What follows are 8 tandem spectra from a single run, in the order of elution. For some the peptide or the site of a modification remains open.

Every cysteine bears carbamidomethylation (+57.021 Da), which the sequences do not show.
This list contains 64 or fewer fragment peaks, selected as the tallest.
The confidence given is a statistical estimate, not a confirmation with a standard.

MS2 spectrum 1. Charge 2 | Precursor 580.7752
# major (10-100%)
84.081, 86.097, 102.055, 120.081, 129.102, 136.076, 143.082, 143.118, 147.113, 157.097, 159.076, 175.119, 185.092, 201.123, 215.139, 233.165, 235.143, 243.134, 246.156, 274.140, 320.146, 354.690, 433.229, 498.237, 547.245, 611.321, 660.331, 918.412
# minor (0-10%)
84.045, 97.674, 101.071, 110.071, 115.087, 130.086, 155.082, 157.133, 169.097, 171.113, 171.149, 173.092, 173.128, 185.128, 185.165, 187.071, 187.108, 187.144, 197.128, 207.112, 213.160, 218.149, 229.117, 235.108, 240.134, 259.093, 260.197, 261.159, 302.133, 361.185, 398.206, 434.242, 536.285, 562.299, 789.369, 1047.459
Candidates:
#1 IEEELGDEAR (0.95)
Formula: C47H77N13O21; Explained intensity: 32%; Order not shown by the fragments: G6-E8
Assigned peaks:
175.119: y1
246.156: y2
547.245: y5
660.331: y6
789.369: y7
918.412: y8
1047.459: y9
243.134: b2
215.139: a2
84.045: E-H2O immonium
86.097: L/I immonium
102.055: E immonium

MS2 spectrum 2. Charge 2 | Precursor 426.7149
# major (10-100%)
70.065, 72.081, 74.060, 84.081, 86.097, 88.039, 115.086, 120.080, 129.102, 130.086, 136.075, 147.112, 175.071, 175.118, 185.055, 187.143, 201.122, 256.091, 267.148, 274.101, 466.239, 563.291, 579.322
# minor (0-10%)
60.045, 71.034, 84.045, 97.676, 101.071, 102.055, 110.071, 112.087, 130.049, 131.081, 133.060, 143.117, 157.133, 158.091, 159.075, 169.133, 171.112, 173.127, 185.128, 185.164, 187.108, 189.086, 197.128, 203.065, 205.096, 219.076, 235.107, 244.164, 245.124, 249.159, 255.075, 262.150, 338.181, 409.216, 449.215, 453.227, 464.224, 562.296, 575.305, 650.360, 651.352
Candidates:
#1 DSAIGFSR (0.95)
Formula: C36H57N11O13; Explained intensity: 56%; Order not shown by the fragments: D1-S2
Assigned peaks:
175.118: y1
262.150: y2
409.216: y3
466.239: y4
579.322: y5
650.360: y6
203.065: b2
274.101: b3
158.091: y1-NH3
245.124: y2-NH3
449.215: y4-NH3
562.296: y5-NH3
185.055: b2-H2O
256.091: b3-H2O
88.039: a1
175.071: a2
131.081: SA-CO internal
143.117: IG-CO internal
157.133: AI-CO internal
159.075: SA internal
171.112: IG internal
185.128: AI internal
205.096: GF internal
235.107: FS internal
60.045: S immonium
86.097: L/I immonium
112.087: R-NH3 immonium
120.080: F immonium

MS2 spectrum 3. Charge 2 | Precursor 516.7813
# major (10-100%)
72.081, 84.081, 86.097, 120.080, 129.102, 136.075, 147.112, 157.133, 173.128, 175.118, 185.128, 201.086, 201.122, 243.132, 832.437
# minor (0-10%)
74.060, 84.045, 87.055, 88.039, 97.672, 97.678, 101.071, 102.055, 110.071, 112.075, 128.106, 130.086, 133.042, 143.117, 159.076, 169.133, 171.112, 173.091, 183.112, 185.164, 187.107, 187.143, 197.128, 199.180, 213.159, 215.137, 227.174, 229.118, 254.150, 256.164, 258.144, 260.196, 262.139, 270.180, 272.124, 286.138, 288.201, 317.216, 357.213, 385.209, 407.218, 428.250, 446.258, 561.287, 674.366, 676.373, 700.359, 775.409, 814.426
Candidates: none found

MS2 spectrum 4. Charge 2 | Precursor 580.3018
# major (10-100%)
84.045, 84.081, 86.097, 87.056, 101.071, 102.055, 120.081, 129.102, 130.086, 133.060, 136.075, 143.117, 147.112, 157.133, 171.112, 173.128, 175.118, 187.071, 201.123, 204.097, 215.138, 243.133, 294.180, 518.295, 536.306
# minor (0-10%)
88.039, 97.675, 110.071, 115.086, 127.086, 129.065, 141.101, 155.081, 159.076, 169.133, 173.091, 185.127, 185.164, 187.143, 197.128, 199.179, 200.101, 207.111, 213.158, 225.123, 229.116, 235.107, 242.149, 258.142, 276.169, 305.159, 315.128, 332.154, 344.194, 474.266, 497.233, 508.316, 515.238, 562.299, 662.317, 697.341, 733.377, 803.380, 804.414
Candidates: not identified

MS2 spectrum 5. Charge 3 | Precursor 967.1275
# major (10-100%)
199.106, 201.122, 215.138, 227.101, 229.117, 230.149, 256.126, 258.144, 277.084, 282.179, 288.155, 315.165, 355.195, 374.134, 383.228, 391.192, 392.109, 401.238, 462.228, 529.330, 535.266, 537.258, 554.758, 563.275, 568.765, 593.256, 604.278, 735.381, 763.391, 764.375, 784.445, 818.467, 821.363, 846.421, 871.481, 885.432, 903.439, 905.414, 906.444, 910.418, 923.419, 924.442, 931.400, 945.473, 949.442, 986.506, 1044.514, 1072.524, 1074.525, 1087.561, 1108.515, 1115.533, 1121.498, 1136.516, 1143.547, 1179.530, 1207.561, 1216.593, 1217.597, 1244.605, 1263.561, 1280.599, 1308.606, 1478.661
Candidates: unknown

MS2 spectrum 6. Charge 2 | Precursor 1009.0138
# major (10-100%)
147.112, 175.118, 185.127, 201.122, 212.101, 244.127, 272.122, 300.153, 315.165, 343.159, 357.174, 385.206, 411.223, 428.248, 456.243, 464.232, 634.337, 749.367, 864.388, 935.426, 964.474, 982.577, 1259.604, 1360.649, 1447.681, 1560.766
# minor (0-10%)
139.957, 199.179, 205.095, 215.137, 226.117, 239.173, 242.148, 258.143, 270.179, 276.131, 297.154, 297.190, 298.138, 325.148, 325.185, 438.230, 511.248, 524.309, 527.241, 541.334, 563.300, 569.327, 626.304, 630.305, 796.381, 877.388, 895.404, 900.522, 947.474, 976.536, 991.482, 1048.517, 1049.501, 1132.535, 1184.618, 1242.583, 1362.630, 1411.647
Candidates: none found

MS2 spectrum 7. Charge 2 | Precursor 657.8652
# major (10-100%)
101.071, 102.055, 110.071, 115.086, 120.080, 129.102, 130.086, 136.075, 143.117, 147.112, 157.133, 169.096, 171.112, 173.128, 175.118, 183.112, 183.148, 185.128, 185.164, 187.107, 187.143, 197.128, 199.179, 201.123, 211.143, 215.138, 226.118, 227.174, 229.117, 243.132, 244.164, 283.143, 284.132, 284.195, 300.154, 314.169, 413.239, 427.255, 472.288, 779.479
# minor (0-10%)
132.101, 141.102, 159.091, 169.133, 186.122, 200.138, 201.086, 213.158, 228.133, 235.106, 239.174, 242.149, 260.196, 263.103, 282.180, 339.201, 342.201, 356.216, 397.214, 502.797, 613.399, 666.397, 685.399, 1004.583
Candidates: unidentified

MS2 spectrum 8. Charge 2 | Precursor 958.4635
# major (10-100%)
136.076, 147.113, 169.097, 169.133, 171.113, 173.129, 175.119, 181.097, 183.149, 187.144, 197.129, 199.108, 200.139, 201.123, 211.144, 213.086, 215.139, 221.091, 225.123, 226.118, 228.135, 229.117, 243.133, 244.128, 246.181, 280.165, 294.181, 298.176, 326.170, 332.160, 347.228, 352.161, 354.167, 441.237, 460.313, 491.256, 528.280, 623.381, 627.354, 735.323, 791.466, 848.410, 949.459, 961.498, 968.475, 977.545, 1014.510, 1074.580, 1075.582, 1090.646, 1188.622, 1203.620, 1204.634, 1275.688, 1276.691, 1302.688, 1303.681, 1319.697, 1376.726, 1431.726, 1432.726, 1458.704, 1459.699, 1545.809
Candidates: none found

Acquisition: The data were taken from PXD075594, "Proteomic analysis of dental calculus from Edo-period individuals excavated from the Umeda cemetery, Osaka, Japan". The material is from Homo sapiens. Palaeoproteomic analysis of dental calculus from premodern commoners buried in an urban cemetery, used to identify dietary proteins and assess the accessibility of food items. Calculus from each individual was extracted separately, and EDTA and pellet fractions were analysed by LC-MS/MS alongside bone collagen stable isotope analysis. Proteolysis was carried out with trypsin. Spectra from Q Exactive Plus, fragmentation method HCD.